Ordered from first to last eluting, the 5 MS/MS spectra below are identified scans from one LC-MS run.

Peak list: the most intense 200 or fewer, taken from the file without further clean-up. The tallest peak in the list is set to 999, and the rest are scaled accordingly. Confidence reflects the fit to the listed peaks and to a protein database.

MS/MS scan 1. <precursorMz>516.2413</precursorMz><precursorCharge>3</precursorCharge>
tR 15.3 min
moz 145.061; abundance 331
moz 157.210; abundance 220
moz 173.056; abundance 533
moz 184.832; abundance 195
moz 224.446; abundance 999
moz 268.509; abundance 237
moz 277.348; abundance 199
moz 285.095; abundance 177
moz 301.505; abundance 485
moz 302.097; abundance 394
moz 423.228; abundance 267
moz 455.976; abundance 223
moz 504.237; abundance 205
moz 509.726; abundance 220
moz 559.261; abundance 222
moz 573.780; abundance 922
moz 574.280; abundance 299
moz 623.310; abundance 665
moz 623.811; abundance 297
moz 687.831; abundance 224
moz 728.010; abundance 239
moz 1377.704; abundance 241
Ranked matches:
1) DGEVGEDEGRRAEK (confidence 90%)
Formula: C60H99N21O27
Intensity explained: 50%
Bond coverage: 4 of 13
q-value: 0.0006
Fragment annotation: 573.780 is y_10++, 623.310 is y_11++, 173.056 is b_2, 302.097 is b_3, 145.061 is a_2, 574.280 is y_10++ iso1, 623.811 is y_11++ iso1, 423.228 is y_7++, 687.831 is y_12++

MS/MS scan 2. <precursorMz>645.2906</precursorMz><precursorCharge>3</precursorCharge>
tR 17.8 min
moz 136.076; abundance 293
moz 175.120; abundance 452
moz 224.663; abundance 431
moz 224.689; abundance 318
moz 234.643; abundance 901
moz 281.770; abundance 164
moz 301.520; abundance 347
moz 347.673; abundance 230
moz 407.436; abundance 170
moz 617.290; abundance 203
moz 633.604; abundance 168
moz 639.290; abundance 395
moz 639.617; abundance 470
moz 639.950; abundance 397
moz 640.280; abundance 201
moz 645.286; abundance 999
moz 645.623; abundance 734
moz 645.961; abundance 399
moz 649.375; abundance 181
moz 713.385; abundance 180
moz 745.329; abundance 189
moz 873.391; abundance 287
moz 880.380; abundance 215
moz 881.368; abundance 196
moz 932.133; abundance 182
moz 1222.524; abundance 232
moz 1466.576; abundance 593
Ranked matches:
1) MRQEAEQYADEDHRR (confidence 90%)
Formula: C77H120N28O29S
Intensity explained: 40%
Bond coverage: 5 of 14
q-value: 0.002
Fragment annotation: 234.643 is y_3++, 1466.576 is b_12, 175.120 is y_1, 639.290 is prec-H2O+++, 136.076 is imm. Y, 873.391 is b_7, 1222.524 is b_10, 347.673 is y_5-H2O++, 880.380 is b_14++, 745.329 is b_6

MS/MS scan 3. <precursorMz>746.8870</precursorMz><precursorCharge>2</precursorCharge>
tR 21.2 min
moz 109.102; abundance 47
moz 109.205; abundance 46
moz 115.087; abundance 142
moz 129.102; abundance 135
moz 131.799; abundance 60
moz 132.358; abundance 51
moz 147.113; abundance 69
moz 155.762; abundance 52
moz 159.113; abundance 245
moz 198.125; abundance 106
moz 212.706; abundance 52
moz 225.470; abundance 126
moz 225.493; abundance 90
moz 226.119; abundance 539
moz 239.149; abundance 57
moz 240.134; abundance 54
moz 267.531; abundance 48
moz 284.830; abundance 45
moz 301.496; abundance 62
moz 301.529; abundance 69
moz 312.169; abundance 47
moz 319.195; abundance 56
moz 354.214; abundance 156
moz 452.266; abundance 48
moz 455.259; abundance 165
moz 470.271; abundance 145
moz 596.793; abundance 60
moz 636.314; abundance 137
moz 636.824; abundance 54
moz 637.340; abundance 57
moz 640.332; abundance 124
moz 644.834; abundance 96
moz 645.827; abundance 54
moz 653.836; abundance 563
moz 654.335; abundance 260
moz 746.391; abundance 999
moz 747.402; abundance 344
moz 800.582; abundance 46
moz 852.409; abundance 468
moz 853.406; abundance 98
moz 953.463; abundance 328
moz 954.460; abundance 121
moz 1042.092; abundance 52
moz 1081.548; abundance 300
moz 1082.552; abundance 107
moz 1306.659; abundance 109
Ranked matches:
1) SVPQKTPDYSATAK (confidence 99%)
Formula: C65H105N17O23
Intensity explained: 58%
Bond coverage: 7 of 13
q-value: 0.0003
Fragment annotation: 653.836 is y_12++, 226.119 is int PQ, 852.409 is y_8, 953.463 is y_9, 1081.548 is y_10, 654.335 is y_12++ iso1, 159.113 is a_2, 455.259 is int PQKT, 354.214 is int PQK, 129.102 is y_1-H2O, 640.332 is y_6, 954.460 is y_9 iso1, 1306.659 is y_12, 1082.552 is y_10 iso1, 198.125 is int PQ-CO, 853.406 is y_8 iso1, 644.834 is y_12-H2O++, 147.113 is y_1, 596.793 is y_11-NH3++, 319.195 is y_3

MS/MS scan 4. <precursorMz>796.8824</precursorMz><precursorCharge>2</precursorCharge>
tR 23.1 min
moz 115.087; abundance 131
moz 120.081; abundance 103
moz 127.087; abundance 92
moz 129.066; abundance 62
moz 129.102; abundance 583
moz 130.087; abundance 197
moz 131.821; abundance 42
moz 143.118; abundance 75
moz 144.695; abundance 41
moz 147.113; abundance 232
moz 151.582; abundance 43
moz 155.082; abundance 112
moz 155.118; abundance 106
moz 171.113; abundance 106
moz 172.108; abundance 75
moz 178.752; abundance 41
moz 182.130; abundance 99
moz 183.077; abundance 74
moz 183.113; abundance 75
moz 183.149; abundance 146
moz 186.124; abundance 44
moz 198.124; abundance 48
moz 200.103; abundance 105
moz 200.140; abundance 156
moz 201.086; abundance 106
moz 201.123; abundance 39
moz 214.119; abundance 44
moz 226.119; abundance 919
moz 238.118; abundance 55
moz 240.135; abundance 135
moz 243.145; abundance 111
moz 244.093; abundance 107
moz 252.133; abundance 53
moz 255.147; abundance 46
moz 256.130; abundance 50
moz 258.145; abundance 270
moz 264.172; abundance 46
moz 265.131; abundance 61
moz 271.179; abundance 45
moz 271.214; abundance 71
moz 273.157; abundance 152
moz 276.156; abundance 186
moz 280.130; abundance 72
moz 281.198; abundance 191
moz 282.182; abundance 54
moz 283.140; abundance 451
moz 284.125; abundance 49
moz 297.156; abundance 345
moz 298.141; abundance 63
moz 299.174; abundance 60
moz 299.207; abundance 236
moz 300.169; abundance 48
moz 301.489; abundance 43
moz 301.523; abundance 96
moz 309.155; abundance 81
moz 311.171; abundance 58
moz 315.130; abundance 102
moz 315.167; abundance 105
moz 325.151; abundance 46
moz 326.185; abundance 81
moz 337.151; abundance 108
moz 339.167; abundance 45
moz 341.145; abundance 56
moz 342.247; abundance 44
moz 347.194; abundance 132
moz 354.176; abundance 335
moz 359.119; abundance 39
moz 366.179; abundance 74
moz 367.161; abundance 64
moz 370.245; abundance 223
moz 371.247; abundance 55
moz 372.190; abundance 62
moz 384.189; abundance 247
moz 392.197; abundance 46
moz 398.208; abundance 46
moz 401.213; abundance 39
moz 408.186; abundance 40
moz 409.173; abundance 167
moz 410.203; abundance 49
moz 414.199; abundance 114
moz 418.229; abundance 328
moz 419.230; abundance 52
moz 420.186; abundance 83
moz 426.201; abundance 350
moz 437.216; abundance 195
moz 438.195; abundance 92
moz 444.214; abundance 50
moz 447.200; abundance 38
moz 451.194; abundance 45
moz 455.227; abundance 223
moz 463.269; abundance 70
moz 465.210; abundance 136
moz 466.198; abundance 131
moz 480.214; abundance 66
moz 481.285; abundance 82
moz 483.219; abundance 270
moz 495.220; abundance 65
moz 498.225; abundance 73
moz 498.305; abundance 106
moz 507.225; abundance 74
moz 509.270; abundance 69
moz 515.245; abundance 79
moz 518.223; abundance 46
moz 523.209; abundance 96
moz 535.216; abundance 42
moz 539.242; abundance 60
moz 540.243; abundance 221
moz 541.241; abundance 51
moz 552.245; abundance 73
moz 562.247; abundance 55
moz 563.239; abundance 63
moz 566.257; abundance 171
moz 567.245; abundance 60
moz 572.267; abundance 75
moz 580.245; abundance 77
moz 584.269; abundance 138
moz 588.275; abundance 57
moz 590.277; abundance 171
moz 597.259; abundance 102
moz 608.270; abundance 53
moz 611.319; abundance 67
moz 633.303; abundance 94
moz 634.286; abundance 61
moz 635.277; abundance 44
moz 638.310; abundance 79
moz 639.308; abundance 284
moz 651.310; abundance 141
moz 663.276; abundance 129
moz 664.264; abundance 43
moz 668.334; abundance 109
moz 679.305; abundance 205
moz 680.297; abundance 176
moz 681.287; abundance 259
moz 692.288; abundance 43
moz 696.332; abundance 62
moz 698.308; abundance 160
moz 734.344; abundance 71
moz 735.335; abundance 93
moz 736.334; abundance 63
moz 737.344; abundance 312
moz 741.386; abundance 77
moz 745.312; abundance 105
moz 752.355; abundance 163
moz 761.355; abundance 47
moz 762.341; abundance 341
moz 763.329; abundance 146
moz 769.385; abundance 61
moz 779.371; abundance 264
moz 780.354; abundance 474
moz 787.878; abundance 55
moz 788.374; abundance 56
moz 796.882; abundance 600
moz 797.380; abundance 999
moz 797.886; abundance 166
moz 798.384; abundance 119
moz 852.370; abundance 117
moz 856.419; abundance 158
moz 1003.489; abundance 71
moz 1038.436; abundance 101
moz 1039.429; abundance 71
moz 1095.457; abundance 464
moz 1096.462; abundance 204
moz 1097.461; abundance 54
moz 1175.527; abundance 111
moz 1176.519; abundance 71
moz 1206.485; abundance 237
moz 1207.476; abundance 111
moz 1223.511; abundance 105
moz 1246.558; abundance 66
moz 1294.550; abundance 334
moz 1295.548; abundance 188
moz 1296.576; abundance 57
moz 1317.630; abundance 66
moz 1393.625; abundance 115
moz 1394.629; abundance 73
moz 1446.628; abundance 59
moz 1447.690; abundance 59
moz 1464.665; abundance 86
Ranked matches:
1) KAVAQGGEDFGDAAEK (confidence 99%)
Formula: C67H105N19O26
Intensity explained: 39%
Bond coverage: 13 of 15
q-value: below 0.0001
Fragment annotation: 797.380 is prec++ iso1, 796.882 is prec++, 129.102 is y_1-H2O, 1095.457 is y_11, 1294.550 is y_13, 418.229 is y_4, 737.344 is y_7, 258.145 is y_2-H2O, 1206.485 is y_12-NH3, 299.207 is b_3, 147.113 is y_1, 370.245 is b_4, 1096.462 is y_11 iso1, 130.087 is y_1-NH3, 281.198 is b_3-H2O, 1295.548 is y_13 iso1, 276.156 is y_2, 590.277 is y_6, 797.886 is prec++ iso2, 856.419 is b_9, 200.140 is b_2, 347.194 is y_3, 798.384 is prec++ iso3, 852.370 is y_8, 1393.625 is y_14, 1175.527 is b_12, 244.093 is int GGE, 498.305 is b_5, 1223.511 is y_12, 120.081 is imm. F, 315.130 is int GDAA, 1038.436 is y_10, 182.130 is b_2-H2O, 1464.665 is y_15, 481.285 is b_5-NH3, 515.245 is y_5-H2O, 741.386 is b_8, 183.113 is b_2-NH3, 572.267 is y_6-H2O, 1394.629 is y_14 iso1, 1003.489 is b_10, 271.214 is a_3, 1246.558 is b_13, 1446.628 is b_15, 588.275 is b_12++, 788.374 is prec-H2O++ iso1, 787.878 is prec-H2O++, 371.247 is b_4 iso1, 282.182 is b_3-NH3, 1097.461 is y_11 iso2, 419.230 is y_4 iso1, 342.247 is a_4, 359.119 is int GGED

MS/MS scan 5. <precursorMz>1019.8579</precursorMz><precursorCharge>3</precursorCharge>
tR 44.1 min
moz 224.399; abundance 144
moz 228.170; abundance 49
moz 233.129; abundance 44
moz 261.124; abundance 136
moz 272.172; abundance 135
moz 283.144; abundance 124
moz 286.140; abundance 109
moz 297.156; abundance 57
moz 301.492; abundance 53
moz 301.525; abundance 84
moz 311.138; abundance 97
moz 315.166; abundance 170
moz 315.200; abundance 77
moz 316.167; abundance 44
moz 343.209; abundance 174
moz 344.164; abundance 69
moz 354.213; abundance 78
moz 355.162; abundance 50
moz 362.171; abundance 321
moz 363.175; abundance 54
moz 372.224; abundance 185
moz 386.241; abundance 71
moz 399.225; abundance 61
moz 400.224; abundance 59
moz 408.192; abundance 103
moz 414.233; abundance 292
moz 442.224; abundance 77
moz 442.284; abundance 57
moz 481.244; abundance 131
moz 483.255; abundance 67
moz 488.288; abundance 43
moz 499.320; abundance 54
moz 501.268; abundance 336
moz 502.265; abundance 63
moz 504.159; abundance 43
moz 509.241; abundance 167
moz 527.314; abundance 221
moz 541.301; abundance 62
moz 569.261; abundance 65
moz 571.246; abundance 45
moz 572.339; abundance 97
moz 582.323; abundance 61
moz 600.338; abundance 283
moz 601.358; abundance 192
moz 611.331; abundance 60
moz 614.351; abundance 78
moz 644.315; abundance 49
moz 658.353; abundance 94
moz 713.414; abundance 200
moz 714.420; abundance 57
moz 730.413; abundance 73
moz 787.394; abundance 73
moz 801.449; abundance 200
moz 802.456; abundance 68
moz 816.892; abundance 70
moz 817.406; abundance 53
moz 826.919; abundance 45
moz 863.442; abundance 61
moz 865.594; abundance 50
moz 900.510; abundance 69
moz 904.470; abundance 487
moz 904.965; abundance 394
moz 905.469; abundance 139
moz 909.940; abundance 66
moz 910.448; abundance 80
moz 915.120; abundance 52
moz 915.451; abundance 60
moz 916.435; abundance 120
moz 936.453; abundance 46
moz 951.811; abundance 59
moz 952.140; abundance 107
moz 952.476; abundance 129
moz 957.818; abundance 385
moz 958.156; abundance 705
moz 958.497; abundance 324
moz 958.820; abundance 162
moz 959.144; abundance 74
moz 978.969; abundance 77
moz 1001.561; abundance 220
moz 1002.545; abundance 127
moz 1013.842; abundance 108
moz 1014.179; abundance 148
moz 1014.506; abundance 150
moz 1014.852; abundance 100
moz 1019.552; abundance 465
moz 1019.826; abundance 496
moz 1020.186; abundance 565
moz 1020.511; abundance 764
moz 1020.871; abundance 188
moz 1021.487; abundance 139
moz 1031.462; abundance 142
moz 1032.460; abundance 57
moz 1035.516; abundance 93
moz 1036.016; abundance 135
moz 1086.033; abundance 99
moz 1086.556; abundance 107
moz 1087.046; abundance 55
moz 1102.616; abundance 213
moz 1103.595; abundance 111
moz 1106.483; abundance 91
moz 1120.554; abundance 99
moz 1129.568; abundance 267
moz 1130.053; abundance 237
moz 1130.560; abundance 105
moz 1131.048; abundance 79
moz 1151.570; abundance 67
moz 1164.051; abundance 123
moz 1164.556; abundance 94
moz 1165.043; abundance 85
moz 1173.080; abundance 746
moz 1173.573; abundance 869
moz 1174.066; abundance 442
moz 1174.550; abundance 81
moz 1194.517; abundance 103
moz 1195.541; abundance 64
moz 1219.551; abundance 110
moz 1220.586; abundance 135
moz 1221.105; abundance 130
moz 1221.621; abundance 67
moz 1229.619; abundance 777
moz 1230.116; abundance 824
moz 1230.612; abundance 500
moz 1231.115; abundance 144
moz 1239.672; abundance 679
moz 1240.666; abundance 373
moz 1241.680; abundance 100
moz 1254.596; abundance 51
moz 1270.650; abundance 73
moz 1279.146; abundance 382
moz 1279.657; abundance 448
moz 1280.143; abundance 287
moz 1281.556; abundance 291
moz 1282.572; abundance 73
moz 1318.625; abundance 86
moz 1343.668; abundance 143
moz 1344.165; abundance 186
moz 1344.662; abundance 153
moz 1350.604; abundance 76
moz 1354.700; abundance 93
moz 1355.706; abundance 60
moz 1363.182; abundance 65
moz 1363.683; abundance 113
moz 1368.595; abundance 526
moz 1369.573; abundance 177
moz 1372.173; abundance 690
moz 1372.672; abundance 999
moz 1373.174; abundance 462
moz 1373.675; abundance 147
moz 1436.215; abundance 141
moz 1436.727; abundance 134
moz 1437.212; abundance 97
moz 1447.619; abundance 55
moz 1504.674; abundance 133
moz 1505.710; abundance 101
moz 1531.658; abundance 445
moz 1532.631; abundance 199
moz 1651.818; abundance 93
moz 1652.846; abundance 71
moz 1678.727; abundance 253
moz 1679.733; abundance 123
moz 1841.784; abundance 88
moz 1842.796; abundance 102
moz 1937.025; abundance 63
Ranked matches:
1) SVKGEVISSTFDRPAEDHTTVAELAIER (confidence 99%)
Formula: C131H213N37O47
Intensity explained: 60%
Bond coverage: 20 of 27
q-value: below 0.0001
Fragment annotation: 1372.672 is y_25++ iso1, 1173.573 is y_21++ iso1, 1230.116 is y_22++ iso1, 1229.619 is y_22++, 1173.080 is y_21++, 958.156 is y_26+++ iso1, 1372.173 is y_25++, 1239.672 is y_11, 1230.612 is y_22++ iso2, 904.470 is y_16++, 1373.174 is y_25++ iso2, 1279.657 is y_23++ iso1, 1174.066 is y_21++ iso2, 904.965 is y_16++ iso1, 957.818 is y_26+++, 1279.146 is y_23++, 1240.666 is y_11 iso1, 501.268 is b_5, 958.497 is y_26+++ iso2, 414.233 is int VKGE, 600.338 is b_6, 1129.568 is y_20++, 1001.561 is y_9, 1102.616 is y_10, 801.449 is y_7, 713.414 is b_7, 601.358 is y_5, 1344.165 is y_24++ iso1, 372.224 is b_4, 315.166 is int KGE, 1344.662 is y_24++ iso2, 1014.506 is prec-H2O+++ iso2, 1014.179 is prec-H2O+++ iso1, 1373.675 is y_25++ iso3, 1231.115 is y_22++ iso3, 1343.668 is y_24++, 1436.215 is y_26++, 905.469 is y_16++ iso2, 1036.016 is y_18++ iso1, 1220.586 is b_23-NH3++, 1436.727 is y_26++ iso1, 1221.105 is y_22-NH3++, 1164.051 is y_21-H2O++, 1363.683 is y_25-H2O++ iso1, 286.140 is int GEV, 1013.842 is prec-H2O+++, 1120.554 is b_21-NH3++, 1086.033 is y_19++, 572.339 is a_6, 1164.556 is y_21-H2O++ iso1, 1035.516 is y_18++, 1651.818 is y_15, 1354.700 is y_12, 910.448 is b_17++ iso1, 354.213 is b_4-H2O, 315.200 is b_3, 730.413 is y_6, 1270.650 is y_23-NH3++, 900.510 is y_8, 802.456 is y_7 iso1, 483.255 is b_5-H2O, 909.940 is b_17++, 1363.182 is y_25-H2O++, 399.225 is int GEVI, 582.323 is b_6-H2O, 915.451 is y_25+++ iso1, 1355.706 is y_12 iso1, 611.331 is y_11-H2O++, 297.156 is int KGE-H2O, 714.420 is b_7 iso1, 817.406 is y_15-H2O++, 915.120 is y_25+++, 228.170 is int VK, 316.167 is int KGE iso1, 488.288 is y_4
Likely interfering peptide: TPYFYSSYDEESEVAPR (2+), giving 272.172 is y_2, 343.209 is y_3, 362.171 is b_3, 509.241 is b_4, 658.353 is y_6, 787.394 is y_7, 916.435 is y_8, 1031.462 is y_9, 1281.556 is y_11, 1368.595 is y_12, 1531.658 is y_13, 1678.727 is y_14, 1841.784 is y_15

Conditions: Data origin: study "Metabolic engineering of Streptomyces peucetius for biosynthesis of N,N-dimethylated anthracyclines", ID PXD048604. Material from Streptomyces peucetius subsp. caesius was analysed. The digestion used trypsin. The fragmentation method was HCD, and the measurements were made on Q Exactive HF.